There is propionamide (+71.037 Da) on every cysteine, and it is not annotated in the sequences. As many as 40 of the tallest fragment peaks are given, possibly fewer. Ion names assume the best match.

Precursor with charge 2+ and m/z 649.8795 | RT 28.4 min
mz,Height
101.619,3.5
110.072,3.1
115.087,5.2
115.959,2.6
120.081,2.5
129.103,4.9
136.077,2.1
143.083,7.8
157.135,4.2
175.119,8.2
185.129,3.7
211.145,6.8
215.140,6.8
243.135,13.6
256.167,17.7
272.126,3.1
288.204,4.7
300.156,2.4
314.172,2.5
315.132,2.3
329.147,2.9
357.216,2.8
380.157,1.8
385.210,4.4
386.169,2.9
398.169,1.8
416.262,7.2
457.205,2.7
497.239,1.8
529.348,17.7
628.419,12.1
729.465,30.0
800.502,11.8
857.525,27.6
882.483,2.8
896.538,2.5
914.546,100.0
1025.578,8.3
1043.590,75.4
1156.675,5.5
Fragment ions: a2 at 115.087, b2 at 143.083, int AI-CO at 157.135, y1 at 175.119, int AI at 185.129, int IE-CO at 215.140, int IE at 243.135, b3 at 256.167, y2 at 288.204, int IEG at 300.156, int AIE at 314.172, int EGGA at 315.132, a4 at 357.216, b4 at 385.210, y3 at 416.262, y4 at 529.348, y5 at 628.419, y6 at 729.465, y7 at 800.502, y8 at 857.525, y9-H2O at 896.538, y9 at 914.546, y10-H2O at 1025.578, y10 at 1043.590, y11 at 1156.675
Top hit: AAIEGGATVIQLR
Certainty: very strong, 99%
Elemental formula: C56H99N17O18; Theoretical neutral mass: 1297.7354 Da; Error: +7.0 ppm; Bond coverage: 11 of 12; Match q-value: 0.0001; Neutral mass: 1297.744 Da; Residues whose order the peaks leave open: none

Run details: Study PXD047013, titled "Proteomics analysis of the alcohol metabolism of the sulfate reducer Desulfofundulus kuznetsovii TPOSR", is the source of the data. Species sampled: Desulfofundulus sp. TPOSR. The proteins were cleaved with trypsin. Precursors were fragmented using HCD; instrument: Orbitrap Exploris 480.